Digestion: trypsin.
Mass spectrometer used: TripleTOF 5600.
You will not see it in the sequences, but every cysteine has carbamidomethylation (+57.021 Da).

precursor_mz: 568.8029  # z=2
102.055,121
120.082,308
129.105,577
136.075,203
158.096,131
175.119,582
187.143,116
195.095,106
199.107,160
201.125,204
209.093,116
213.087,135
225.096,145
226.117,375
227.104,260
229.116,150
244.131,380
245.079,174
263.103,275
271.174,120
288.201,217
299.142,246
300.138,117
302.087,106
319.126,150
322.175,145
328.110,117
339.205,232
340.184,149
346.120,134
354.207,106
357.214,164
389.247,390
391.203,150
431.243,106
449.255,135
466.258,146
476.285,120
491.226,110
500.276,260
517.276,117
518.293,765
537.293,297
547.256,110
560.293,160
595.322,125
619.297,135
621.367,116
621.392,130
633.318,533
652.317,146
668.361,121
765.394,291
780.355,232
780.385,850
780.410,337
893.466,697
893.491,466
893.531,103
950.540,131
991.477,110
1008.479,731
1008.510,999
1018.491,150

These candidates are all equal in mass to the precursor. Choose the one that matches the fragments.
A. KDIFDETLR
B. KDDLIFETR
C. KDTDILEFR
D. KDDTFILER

A - KDIFDETLR.

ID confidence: 99%
Peak assignments: {"imm. E": 102.055, "imm. F": 120.082, "y1": 175.119, "DI-28 internal": 201.125, "b2-18": 226.117, "b2-17": 227.104, "DI internal": 229.116, "b2": 244.131, "FD internal": 263.103, "y2-17": 271.174, "y2": 288.201, "b3-18": 339.205, "b3-17": 340.184, "b3": 357.214, "y3": 389.247, "y4-18": 500.276, "y4": 518.293, "precursor-17^2": 560.293, "b5": 619.297, "y5": 633.318, "y6": 780.385, "y7": 893.466, "y8-17": 991.477, "y8": 1008.510}